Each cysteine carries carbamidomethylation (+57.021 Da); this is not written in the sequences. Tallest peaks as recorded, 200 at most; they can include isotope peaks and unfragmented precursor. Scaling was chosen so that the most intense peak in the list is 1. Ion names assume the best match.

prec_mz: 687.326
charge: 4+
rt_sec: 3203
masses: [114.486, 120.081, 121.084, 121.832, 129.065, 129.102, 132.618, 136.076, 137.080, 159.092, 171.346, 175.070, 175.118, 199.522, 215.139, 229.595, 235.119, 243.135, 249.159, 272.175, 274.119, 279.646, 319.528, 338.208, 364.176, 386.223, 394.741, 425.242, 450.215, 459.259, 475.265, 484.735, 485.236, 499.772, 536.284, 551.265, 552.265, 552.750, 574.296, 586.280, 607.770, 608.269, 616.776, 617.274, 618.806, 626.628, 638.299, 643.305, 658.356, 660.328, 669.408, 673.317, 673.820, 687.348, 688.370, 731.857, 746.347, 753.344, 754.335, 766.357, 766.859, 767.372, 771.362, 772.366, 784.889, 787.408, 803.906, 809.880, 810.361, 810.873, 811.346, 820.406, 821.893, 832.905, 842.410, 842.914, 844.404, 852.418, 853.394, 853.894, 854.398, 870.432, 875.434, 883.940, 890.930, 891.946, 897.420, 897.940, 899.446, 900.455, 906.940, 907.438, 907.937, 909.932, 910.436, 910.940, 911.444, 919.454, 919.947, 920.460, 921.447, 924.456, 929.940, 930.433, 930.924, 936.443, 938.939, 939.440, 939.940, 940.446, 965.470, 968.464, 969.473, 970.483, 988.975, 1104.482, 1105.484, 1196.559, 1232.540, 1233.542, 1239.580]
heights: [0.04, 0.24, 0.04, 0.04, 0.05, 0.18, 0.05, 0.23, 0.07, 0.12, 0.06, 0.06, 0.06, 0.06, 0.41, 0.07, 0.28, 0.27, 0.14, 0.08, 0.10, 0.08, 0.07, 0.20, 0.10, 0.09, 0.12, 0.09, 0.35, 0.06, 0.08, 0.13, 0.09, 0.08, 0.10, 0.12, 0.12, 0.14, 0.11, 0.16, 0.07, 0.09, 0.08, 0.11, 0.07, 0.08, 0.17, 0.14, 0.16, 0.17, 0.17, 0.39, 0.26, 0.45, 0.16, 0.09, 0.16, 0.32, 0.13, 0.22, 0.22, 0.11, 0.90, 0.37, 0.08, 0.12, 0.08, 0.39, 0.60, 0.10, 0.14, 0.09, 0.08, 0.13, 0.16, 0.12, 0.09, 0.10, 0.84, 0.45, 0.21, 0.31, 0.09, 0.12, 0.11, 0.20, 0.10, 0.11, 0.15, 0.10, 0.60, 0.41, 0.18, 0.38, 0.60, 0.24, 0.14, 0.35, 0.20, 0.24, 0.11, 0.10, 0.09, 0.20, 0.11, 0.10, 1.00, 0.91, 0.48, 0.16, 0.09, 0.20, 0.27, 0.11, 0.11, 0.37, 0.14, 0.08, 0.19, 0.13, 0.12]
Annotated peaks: 120.081 = immonium F, 121.084 = immonium F iso1, 159.092 = immonium W, 175.118 = y1, 235.119 = b2, 364.176 = b3-H2O, 450.215 = y4, 551.265 = y5, 574.296 = y6-CH4SO, 586.280 = b5, 638.299 = y6, 643.305 = b6, 746.347 = y8-CH4SO, 753.344 = b7-H2O, 754.335 = b7-NH3, 766.357 = b21+++, 767.372 = y14-NH3++, 771.362 = b7, 772.366 = b7 iso1, 832.905 = y15++, 852.418 = b8-H2O, 853.394 = b8-NH3, 854.398 = b8-NH3 iso1, 870.432 = b8, 883.940 = b15++, 906.940 = y17-CH4SO++, 907.438 = y17-CH4SO++ iso1, 907.937 = y17-CH4SO++ iso2, 910.436 = b16-H2O++, 910.940 = b16-H2O++ iso1, 911.444 = b16-H2O++ iso2, 919.454 = b16++, 929.940 = y17-H2O++, 930.433 = y17-NH3++, 938.939 = y17++, 939.440 = y17++ iso1, 939.940 = y17++ iso2, 940.446 = y17++ iso3, 988.975 = b18-NH3++, 1196.559 = b11
Plausible peptides:
* HPFGFGQVPDNWREVAVGDSTGM(+15.99)AR, firm
Mods: oxidation on M23 | Chemical formula: C120H176N36O37S | Explained intensity: 48% | Bond coverage: 13 of 24 | Protein: Lysyl oxidase homolog 1 (LOXL1, Q08397)

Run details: This one is from Homo sapiens. Digest: trypsin. Note that the data were acquired on Orbitrap Eclipse with HCD fragmentation.